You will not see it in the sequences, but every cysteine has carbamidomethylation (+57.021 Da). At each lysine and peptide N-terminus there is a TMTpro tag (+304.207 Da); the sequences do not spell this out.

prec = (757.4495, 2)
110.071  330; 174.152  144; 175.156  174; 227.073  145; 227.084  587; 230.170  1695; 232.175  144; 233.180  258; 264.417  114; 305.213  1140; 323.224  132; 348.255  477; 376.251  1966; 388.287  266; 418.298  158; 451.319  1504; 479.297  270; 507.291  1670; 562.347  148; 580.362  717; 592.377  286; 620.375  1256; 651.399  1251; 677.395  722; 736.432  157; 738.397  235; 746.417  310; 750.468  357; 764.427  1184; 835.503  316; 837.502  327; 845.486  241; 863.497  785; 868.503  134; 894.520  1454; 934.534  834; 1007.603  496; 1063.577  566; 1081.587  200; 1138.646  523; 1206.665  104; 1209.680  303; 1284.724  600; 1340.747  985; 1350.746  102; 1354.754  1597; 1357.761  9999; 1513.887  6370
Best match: AMLGSVAEK (very strong)
Precursor error: +0.9 ppm
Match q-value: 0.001
Observed mass: 1512.884 Da
Interpreted peaks: 305.213 (tag ion), 348.255 (a1), 376.251 (b1), 451.319 (y1), 479.297 (a2), 507.291 (b2), 562.347 (y2-H2O), 580.362 (y2), 592.377 (a3), 620.375 (b3), 651.399 (y3), 677.395 (b4), 736.432 (a5), 746.417 (b5-H2O), 750.468 (y4), 764.427 (b5), 835.503 (a6), 837.502 (y5), 845.486 (b6-H2O), 863.497 (b6), 894.520 (y6), 934.534 (b7), 1007.603 (y7), 1063.577 (b8), 1138.646 (y8), 1513.887 (precursor)

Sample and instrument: Digested with trypsin. Mass spectrometer: Orbitrap Exploris 480. Fragment m/z values are singly charged equivalents where a charge could be assigned, and as recorded otherwise.